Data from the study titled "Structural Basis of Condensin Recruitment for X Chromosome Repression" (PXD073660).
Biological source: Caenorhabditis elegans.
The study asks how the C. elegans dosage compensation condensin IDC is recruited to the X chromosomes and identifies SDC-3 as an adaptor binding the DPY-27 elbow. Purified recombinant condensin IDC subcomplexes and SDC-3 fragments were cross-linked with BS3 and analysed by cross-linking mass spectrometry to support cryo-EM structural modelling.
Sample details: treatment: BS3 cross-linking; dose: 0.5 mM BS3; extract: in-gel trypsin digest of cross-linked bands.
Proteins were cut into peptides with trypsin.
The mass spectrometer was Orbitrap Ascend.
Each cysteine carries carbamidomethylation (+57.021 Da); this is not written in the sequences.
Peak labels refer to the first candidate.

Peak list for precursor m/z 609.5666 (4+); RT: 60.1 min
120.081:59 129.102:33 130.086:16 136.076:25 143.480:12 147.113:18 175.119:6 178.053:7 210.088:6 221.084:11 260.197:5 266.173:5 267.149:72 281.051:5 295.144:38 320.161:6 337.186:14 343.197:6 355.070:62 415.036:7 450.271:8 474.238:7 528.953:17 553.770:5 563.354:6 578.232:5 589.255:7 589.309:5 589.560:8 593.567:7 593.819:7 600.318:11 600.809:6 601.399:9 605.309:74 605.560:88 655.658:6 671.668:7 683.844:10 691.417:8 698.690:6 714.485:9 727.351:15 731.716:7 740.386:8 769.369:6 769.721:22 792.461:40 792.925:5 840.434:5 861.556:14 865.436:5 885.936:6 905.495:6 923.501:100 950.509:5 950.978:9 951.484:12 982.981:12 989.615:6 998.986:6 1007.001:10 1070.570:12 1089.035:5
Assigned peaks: {"y1 +K": 147.113, "y2 +L": 260.197, "y15++": 982.981, "y15+++": 655.658, "y18+++ +DVK": 769.721, "b3 +KDV": 343.197, "b14++": 885.936, "b16++ +IE": 1007.001, "b16+++": 671.668, "y1-H2O": 129.102, "y1-NH3": 130.086, "y15-CH4SO++": 950.978, "precursor-CH4SO++++": 593.567, "precursor-NH3++++": 605.309, "immonium F": 120.081, "immonium Y": 136.076, "precursor-CH4SO++++ iso1": 593.819, "precursor-NH3++++ iso1": 605.560, "y15-CH4SO++ iso1": 951.484}
Call: KDVKPM(ox)SQQFRDFFIEYLK
Assignment confidence: fairly confident, 90%
Theoretical neutral mass: 2434.2355 Da; Error: +0.7 ppm; Explained intensity: 40%; Backbone bonds with an ion: 7 of 18; Protein: Zinc finger protein sdc-3 (sdc-3, P34706); Precursor neutral mass: 2434.237 Da; Residues the ladder does not order: D2-V3, P5-F14, I15-E16